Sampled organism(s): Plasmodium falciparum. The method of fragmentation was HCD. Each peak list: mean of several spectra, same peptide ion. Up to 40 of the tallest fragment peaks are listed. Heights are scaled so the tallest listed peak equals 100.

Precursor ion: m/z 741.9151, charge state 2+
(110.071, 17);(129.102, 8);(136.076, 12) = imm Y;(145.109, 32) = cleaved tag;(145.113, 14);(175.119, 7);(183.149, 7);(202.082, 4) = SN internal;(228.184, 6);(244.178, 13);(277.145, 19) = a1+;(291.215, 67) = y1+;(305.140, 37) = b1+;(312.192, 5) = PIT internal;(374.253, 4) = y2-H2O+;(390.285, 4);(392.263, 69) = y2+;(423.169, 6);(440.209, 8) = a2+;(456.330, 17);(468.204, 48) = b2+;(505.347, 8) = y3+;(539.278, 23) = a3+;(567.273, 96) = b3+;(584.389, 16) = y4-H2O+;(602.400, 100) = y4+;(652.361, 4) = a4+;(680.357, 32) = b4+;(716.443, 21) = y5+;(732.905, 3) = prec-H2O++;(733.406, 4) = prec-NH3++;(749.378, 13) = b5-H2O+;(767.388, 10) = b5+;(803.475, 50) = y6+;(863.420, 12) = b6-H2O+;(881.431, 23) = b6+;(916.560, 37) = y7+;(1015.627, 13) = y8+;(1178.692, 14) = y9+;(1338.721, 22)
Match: (itraq4)-C(cam)YVISNPITK(itraq4)
Match confidence: almost certain
Formula: C61[13C]6H111N15[15N]2O18S
Order not shown by the fragments: none